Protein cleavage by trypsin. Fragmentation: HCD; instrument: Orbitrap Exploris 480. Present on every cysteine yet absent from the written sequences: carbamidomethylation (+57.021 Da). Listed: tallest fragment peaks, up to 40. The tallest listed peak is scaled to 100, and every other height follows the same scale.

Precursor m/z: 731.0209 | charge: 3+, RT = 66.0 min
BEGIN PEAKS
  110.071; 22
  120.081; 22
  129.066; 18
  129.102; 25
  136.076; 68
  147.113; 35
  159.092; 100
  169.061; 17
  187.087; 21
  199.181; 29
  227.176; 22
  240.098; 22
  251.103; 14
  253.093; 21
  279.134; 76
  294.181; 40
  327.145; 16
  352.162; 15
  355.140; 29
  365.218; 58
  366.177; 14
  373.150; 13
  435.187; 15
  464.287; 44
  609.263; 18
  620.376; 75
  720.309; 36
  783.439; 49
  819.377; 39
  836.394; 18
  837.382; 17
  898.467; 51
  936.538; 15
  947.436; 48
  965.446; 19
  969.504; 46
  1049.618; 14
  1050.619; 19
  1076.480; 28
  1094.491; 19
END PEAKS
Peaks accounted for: {"147.113": "y1", "294.181": "y2", "365.218": "y3", "464.287": "y4", "620.376": "y6", "783.439": "y7", "898.467": "y8", "969.504": "y9", "373.150": "b3", "837.382": "b7", "965.446": "b8", "1094.491": "b9", "129.102": "y1-18", "169.061": "b2-18", "355.140": "b3-18", "720.309": "b6-18", "819.377": "b7-18", "947.436": "b8-18", "1076.480": "b9-18", "253.093": "internal-DH", "352.162": "internal-DHV", "366.177": "internal-LDH", "435.187": "internal-DYGV", "110.071": "imm(H)", "120.081": "imm(F)", "136.076": "imm(Y)", "159.092": "imm(W)"}
Proposed sequence: EGWLDHVQEQADYGVVAFK
ID confidence: almost certain
Close rivals: -
PTMs: none
Formula: C100H143N25O31
Calculated monoisotopic mass: 2190.0382 Da
Precursor error: +1.2 ppm
Precursor neutral mass: 2190.041 Da